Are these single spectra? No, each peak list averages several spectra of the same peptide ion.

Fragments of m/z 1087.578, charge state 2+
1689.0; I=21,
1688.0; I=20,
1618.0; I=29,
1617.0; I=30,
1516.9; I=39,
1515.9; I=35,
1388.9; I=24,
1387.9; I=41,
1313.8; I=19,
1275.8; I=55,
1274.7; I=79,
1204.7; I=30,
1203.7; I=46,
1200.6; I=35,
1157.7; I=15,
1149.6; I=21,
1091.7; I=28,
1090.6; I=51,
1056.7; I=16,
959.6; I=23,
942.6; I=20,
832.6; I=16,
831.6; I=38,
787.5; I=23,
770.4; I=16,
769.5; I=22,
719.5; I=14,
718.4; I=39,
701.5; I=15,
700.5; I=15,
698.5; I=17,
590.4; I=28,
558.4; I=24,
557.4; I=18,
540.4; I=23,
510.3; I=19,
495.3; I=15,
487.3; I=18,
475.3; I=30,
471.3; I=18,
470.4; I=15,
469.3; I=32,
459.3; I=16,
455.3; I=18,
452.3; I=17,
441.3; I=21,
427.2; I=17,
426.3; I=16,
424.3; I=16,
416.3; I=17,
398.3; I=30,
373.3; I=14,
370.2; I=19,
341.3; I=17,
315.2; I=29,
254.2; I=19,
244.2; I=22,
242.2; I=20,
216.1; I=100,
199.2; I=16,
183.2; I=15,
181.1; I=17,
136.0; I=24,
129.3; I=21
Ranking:
* SQVTAATGAIALMQLQDNLTK (prob. 99%)
PTMs: none | Molecular formula: C92H160N26O32S | Bonds covered: 15 of 20 | Order not fixed by the main ion series: S1-Q2, G8-A9, N18-K21
Peak labels: [(216.1, "b2"), (1274.7, "y11"), (1275.8, "y11 iso1"), (1090.6, "y9"), (1203.7, "y10"), (1387.9, "y12"), (1516.9, "y14 iso1"), (718.4, "y6"), (831.6, "y7"), (1515.9, "y14"), (469.3, "b5-H2O"), (1617.0, "y15"), (398.3, "b4-H2O"), (475.3, "y4"), (1204.7, "y10 iso1"), (315.2, "b3"), (1618.0, "y15 iso1"), (1091.7, "y9 iso1"), (590.4, "y5"), (558.4, "b6"), (1388.9, "y12 iso1"), (540.4, "b6-H2O"), (959.6, "y8"), (787.5, "b9"), (769.5, "b9-H2O"), (1689.0, "y16 iso1"), (1688.0, "y16"), (942.6, "y8-NH3"), (487.3, "b5"), (698.5, "b8-H2O"), (416.3, "b4"), (832.6, "y7 iso1"), (459.3, "a5"), (1056.7, "a12"), (199.2, "b2-NH3"), (700.5, "y6-H2O"), (719.5, "y6 iso1")]

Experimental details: Species: Zea mays. Fragmentation: HCD. Fragments were measured at unit resolution, so match them within 0.5 m/z.